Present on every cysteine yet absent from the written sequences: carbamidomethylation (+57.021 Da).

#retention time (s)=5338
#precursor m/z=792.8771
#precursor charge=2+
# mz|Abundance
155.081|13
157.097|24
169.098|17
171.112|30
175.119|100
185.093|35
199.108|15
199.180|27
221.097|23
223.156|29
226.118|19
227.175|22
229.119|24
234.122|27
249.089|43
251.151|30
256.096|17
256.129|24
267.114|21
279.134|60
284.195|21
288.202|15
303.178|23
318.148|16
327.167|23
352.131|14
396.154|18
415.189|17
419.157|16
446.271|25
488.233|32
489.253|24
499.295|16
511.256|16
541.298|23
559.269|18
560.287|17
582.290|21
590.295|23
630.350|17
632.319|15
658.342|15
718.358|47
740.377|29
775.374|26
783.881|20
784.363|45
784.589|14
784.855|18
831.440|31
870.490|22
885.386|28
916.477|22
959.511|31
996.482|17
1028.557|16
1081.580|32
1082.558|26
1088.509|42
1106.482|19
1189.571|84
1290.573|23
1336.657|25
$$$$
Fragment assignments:
- y1, 175.12
- b2-CH4SO, 185.09
- a2, 221.10
- b2, 249.09
- y2, 303.18
- b3, 396.15
- y3, 489.25
- y4, 560.29
- y6, 718.36
- precursor-H2O++, 783.88
- precursor-NH3++, 784.36
- y7, 831.44
- y8, 959.51
- y10, 1189.57
- y11, 1336.66
Possible peptides:
1) M(ox)TFTEQLSAAWQR (very strong)
Mods: oxidation on M1
Calculated mass: 1583.7402 Da
Error: -0.4 ppm
Bonds covered: 9 of 12
Protein's organism: Cupriavidus metallidurans
Stretches of unproven order: M1-T2, T4-E5, S8-A9

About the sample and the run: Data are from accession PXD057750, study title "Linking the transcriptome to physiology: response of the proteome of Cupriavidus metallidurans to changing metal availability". Derived from Cupriavidus metallidurans CH34. Sample details: medium: Tris-buffered mineral salt medium with sodium gluconate. Proteolysis was carried out with trypsin. Instrument: Orbitrap Exploris 480; fragmentation: HCD.